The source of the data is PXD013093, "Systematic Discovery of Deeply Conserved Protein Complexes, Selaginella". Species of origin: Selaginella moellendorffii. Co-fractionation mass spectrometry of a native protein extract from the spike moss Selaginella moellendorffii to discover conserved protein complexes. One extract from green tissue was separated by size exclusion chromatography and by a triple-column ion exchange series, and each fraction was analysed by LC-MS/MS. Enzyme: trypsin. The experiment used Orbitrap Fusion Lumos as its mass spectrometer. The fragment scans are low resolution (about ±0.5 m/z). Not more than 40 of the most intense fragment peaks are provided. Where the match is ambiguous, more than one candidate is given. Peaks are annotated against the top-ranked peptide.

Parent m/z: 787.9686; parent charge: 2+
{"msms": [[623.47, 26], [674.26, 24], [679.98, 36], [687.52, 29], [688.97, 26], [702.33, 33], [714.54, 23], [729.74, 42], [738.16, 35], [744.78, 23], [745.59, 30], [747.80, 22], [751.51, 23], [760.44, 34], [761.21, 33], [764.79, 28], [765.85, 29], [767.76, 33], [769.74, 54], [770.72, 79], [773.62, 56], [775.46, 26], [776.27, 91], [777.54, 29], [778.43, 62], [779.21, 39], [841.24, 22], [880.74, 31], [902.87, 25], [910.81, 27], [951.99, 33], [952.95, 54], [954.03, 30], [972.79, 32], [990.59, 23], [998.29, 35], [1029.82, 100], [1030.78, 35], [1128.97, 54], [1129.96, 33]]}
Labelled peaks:
y7	745.59
y10	972.79
y11	1029.82
y12	1128.97
y11 iso1	1030.78
y12 iso1	1129.96
Interpretation: YGLIVGGGIATATLLR
Reliability: 0.90
PTMs: none | Elemental formula: C72H123N19O20 | Error: +2.2 ppm | Matched intensity: 19% | Measured neutral mass: 1573.923 Da